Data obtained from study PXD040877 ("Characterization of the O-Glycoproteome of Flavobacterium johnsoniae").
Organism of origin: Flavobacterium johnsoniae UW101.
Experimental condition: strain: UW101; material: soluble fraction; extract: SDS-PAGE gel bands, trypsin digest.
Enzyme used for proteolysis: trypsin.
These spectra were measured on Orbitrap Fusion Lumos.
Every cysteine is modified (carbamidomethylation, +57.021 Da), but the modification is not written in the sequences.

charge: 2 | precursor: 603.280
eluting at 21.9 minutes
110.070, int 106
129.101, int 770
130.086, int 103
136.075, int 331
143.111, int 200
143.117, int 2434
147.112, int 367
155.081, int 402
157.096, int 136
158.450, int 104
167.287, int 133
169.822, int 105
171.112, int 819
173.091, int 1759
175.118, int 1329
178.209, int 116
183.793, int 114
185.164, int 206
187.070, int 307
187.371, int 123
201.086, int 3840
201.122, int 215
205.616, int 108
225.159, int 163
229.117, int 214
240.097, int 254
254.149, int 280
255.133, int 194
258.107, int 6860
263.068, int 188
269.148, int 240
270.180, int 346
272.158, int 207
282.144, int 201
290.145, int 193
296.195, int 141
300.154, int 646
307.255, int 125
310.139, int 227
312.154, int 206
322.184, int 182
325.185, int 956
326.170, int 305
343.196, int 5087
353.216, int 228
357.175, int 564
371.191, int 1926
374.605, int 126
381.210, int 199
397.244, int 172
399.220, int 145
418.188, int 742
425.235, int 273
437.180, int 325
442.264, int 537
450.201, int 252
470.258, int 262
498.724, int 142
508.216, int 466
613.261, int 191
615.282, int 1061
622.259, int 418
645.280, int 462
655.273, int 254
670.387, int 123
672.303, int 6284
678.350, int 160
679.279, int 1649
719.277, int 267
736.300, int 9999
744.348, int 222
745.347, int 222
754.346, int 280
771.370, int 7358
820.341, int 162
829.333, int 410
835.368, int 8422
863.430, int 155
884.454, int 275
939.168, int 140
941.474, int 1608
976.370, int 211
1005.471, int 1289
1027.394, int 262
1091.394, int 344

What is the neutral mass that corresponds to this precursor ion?
1204.545 Da, i.e. (m/z − 1.00728) × 2.

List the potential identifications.
AEGIVGGNAM(ox)DR
Reliability: 99%

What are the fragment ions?
129.101: VG-CO internal
143.117: GI-CO internal
157.096: VG internal
171.112: GI internal
173.091: a2
175.118: y1
187.070: EG internal
201.086: b2
240.097: b3-H2O
258.107: b3
263.068: M(ox)D internal
270.180: GIV internal
282.144: EGI-H2O internal
290.145: y2
300.154: EGI internal
343.196: a4
371.191: b4
399.220: EGIV internal
418.188: y8 2+
437.180: y3
442.264: a5
470.258: b5
508.216: y4
615.282: y6-CH4SO
622.259: y5
672.303: y7-CH4SO
679.279: y6
719.277: y7-NH3
736.300: y7
771.370: y8-CH4SO
835.368: y8
884.454: y9-CH4SO
941.474: y10-CH4SO
1005.471: y10

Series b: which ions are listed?
b2, b3, b4 and b5.

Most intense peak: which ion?
For m/z 736.300, the assignment is y7: the last 7 residues (GGNAMDR), charge 1+.